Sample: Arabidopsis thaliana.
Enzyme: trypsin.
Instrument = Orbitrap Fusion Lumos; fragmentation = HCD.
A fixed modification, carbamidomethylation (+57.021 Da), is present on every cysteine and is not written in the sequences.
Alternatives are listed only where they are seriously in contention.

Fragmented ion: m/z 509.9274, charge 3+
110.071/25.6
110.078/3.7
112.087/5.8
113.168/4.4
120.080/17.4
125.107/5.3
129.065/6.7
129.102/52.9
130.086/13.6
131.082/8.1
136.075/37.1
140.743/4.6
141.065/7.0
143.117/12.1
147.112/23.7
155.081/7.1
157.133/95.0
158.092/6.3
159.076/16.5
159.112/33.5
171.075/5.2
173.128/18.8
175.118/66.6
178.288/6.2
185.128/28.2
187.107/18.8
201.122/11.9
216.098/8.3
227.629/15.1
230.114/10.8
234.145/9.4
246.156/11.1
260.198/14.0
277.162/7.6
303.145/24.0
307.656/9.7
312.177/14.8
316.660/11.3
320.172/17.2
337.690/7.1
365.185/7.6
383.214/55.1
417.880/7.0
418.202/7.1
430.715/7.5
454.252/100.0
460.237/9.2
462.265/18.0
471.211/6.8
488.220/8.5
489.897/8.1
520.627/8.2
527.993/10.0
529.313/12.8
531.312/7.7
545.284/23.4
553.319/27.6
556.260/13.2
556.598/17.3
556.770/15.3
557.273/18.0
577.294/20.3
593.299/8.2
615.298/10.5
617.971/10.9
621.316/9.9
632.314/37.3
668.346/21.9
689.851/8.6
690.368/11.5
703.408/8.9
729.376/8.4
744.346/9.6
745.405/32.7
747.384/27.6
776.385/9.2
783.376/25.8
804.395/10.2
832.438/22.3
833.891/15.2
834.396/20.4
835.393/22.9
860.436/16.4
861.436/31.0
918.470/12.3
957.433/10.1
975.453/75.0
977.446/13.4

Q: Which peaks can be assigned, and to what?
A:
y1 +R	175.118
y2 +H	312.177
y3 +A	383.214
y4 +A	454.252
y4²⁺	227.629
y5 +V	553.319
y5²⁺	277.162
y6 +D	668.346
y7 +D	783.376
b2 +YR	320.172
b4 +PQ	545.284
b5 +S	632.314
b5²⁺	316.660
b6 +L	745.405
b7²⁺ +D	430.715
b8 +D	975.453
y1-NH3	158.092
b2-NH3	303.145
b5-H2O²⁺	307.656
b8-H2O	957.433
internal SL-CO	173.128
internal SL	201.122
H immonium	110.071
R-NH3 immonium	112.087
Y immonium	136.075

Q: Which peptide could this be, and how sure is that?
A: YRPQSLDDVAAHR [0.99]
Probably co-isolated: TGGGGLDLSSR, 2+, precursor 510.26. Ions: b2 159.076, b3 216.098, y4 462.265, y5 577.294, y9 861.436